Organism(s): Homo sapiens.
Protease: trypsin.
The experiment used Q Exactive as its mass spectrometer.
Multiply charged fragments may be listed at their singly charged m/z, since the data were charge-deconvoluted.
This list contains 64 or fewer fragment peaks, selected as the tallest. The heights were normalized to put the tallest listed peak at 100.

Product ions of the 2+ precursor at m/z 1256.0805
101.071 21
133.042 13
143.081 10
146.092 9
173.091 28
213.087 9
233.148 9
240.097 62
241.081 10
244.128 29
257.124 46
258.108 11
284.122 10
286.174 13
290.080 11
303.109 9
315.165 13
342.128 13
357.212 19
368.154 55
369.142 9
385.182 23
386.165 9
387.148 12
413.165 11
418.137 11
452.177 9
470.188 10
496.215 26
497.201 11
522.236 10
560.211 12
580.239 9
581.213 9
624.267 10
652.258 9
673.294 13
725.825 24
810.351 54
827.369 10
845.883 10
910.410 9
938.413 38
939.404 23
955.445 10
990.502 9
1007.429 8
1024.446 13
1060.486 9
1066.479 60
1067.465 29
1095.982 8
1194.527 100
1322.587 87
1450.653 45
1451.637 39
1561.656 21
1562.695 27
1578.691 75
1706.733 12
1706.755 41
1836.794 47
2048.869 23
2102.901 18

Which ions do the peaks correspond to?
233.148 -> y2+ | 143.081 -> b2+ | 303.109 -> b3+ | 560.211 -> b5+ | 673.294 -> b6+ | 810.351 -> b7+ | 938.413 -> b8+ | 1066.479 -> b9+ | 1194.527 -> b10+ | 1322.587 -> b11+ | 1450.653 -> b12+ | 725.825 -> b12++ | 1578.691 -> b13+ | 1706.755 -> b14+ | 286.174 -> y3-H2O+ | 357.212 -> y4-H2O+ | 1561.656 -> b13-NH3+ | 2048.869 -> b17-NH3+ | 1024.446 -> b17-H2O++ | 1095.982 -> b19-NH3++ | 910.410 -> a8+ | 173.091 -> internal-TA | 240.097 -> internal-EQ-H2O | 244.128 -> internal-TAA | 257.124 -> internal-QQ | 258.108 -> internal-EQ | 290.080 -> internal-C(cam)E | 315.165 -> internal-TAAA | 368.154 -> internal-QQE-H2O | 385.182 -> internal-QQQ | 386.165 -> internal-QQE | 387.148 -> internal-QEE | 418.137 -> internal-C(cam)EQ | 522.236 -> internal-HQQQ | 101.071 -> imm(Q) | 133.042 -> imm(C(cam))

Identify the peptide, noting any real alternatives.
AAC(cam)EQLHQQQQQQQEETAAATL, probability 0.99